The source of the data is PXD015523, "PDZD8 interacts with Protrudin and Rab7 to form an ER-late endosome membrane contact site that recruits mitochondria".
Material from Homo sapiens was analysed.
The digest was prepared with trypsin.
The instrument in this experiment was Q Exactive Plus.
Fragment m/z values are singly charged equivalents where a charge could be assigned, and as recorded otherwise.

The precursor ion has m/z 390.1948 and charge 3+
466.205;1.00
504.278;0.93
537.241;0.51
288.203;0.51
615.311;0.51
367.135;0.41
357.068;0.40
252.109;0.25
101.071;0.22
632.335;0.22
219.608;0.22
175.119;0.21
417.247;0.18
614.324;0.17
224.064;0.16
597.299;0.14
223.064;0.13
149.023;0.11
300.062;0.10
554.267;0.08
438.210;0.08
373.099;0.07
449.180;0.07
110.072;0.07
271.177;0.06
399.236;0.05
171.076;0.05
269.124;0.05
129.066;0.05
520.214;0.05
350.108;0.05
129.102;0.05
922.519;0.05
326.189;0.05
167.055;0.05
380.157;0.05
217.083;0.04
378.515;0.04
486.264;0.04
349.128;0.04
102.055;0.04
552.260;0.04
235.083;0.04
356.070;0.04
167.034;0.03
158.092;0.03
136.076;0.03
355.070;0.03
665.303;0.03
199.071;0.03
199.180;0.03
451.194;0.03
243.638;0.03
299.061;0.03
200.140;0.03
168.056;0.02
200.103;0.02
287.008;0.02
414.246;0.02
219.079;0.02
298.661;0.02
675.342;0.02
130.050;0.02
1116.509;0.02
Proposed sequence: NHDVAQSEIR
Confidence: confident, 99%
Competing matches: n/a
Elemental formula: C47H77N17O18
Error: -0.6 ppm
Intensity explained: 73%
Source protein: Probable E3 ubiquitin-protein ligase HERC1 (HERC1, Q15751)
Measured neutral mass: 1167.563 Da
Order not shown by the fragments: N1-H2
Interpreted peaks:
466.205;1.00 b4
504.278;0.93 y4
537.241;0.51 b5
288.203;0.51 y2
615.311;0.51 y5-17
367.135;0.41 b3
357.068;0.40 n/a
252.109;0.25 b2
101.071;0.22 imm. Q
632.335;0.22 y5
219.608;0.22 n/a
175.119;0.21 y1
417.247;0.18 y3
614.324;0.17 y5-18
224.064;0.16 n/a
597.299;0.14 n/a
223.064;0.13 n/a
149.023;0.11 n/a
300.062;0.10 n/a
554.267;0.08 n/a
438.210;0.08 a4
373.099;0.07 n/a
449.180;0.07 b4-17
110.072;0.07 imm. H
271.177;0.06 y2-17
399.236;0.05 y3-18
171.076;0.05 n/a
269.124;0.05 b5^2
129.066;0.05 n/a
520.214;0.05 b5-17
350.108;0.05 b3-17
129.102;0.05 n/a
922.519;0.05 n/a
326.189;0.05 n/a
167.055;0.05 n/a
380.157;0.05 n/a
217.083;0.04 internal-SE
378.515;0.04 n/a
486.264;0.04 y4-18
349.128;0.04 b3-18
102.055;0.04 imm. E
552.260;0.04 n/a
235.083;0.04 b2-17
356.070;0.04 n/a
167.034;0.03 n/a
158.092;0.03 y1-17
136.076;0.03 n/a
355.070;0.03 n/a
665.303;0.03 b6
199.071;0.03 internal-SE-18
199.180;0.03 n/a
451.194;0.03 n/a
243.638;0.03 y4-18^2
299.061;0.03 n/a
200.140;0.03 n/a
168.056;0.02 n/a
200.103;0.02 internal-AQ
287.008;0.02 n/a
414.246;0.02 n/a
219.079;0.02 n/a
298.661;0.02 n/a
675.342;0.02 n/a
130.050;0.02 n/a
1116.509;0.02 n/a